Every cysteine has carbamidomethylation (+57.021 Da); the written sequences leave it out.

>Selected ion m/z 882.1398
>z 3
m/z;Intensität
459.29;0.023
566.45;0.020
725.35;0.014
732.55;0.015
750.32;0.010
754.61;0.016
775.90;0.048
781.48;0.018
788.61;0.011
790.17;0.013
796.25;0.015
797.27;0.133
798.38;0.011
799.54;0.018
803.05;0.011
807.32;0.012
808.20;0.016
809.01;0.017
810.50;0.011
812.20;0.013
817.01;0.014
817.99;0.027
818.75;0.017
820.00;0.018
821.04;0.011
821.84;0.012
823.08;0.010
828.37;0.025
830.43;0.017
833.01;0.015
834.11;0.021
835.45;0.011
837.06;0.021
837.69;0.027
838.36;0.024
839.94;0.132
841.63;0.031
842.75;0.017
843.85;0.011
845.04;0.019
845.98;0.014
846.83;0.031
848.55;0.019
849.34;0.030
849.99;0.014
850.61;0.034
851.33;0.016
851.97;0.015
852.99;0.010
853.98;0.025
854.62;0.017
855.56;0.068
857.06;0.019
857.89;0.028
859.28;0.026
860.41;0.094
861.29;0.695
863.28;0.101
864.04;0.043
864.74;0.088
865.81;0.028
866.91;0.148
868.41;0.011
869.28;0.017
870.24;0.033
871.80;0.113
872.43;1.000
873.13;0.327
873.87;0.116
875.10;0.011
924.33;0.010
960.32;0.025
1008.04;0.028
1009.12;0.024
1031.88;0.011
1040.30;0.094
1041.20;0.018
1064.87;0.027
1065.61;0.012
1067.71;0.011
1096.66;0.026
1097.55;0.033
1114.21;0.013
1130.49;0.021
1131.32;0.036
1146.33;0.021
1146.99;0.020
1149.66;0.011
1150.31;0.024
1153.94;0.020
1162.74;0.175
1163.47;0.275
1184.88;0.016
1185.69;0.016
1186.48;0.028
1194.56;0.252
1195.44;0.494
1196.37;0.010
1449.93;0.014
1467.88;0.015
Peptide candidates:
* AGKPVICATQM(+15.99)LESM(+15.99)IKKPRPTR: probable
Formula: C112H198N34O33S3 | Monoisotopic mass: 2643.4023 Da | Mass error: -1.8 ppm | Intensity explained: 21% | Backbone bonds with an ion: 8 of 22 | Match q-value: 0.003 | Protein: Pyruvate kinase PKM (Pkm, P52480) | Protein's organism: Mus musculus | Residues whose order the peaks leave open: A1-G2, Q10-R23
Labelled peaks: 566.45 b6 | 797.27 b8 | 798.38 b8 13C | 839.94 y21+++ | 864.74 y7-H2O or y14-H2O++ | 873.13 b16-H2O++ | 873.87 y14++ | 960.32 y16++ | 1040.30 y17++ | 1096.66 y18++ | 1146.33 y19++ | 1194.56 y20++

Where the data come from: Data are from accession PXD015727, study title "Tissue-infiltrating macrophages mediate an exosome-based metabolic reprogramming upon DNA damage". Sample species: Mus musculus. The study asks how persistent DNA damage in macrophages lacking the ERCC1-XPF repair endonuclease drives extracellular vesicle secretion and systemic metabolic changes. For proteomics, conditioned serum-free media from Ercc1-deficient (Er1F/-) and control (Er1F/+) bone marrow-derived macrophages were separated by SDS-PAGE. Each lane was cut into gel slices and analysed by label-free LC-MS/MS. The sample: run type: fraction series; material: bone marrow-derived macrophage conditioned medium; medium: serum-free medium; time: 24 hours culture; extract: SDS-PAGE gel slices, in-gel trypsin digest. Enzyme: trypsin. Mass spectrometer used: LTQ Orbitrap. The fragment scans are low resolution (about ±0.5 m/z).